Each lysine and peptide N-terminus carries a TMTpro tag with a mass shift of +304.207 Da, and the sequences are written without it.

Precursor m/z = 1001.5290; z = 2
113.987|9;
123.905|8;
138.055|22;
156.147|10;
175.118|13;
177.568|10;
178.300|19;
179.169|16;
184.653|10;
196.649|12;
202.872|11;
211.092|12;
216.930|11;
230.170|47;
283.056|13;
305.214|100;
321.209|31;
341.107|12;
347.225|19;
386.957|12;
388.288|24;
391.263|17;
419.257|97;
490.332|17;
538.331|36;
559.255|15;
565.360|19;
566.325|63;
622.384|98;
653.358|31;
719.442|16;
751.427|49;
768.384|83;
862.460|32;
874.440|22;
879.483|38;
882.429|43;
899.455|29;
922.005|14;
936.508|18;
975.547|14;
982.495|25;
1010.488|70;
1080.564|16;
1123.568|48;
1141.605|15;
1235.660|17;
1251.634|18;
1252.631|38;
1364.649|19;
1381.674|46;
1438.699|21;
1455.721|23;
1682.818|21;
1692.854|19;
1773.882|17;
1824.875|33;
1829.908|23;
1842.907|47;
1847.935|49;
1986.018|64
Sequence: NFSDNQLQEGKN
Reliability: 99%
Matched intensity: 50% | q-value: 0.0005 | Protein: Transgelin-2 (Tagln2, Q9WVA4) | Residues: 161-172 | Protein's organism: Mus musculus | Neutral mass: 2001.043 Da | Cleavage: one end was not made by the enzyme
Peaks accounted for:
y2: 565.360
y3: 622.384
y4: 751.427
y5: 879.483
b1: 419.257
b2: 566.325
b3: 653.358
b4: 768.384
b5: 882.429
b6: 1010.488
b7: 1123.568
b8: 1251.634
y5-NH3: 862.460
y6-NH3: 975.547
a1: 391.263
a2: 538.331
a6: 982.495
internal GK: 490.332
tag ion: 305.214

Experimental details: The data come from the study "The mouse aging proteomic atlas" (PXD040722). The sample was prepared from Mus musculus. Sample conditions: strain: C57BL/6J; genotype: wild type; mixed in run: ages 6, 15, 24 and 30 months. Peptides were produced with trypsin as the protease. The measurements were made on Orbitrap Fusion Lumos.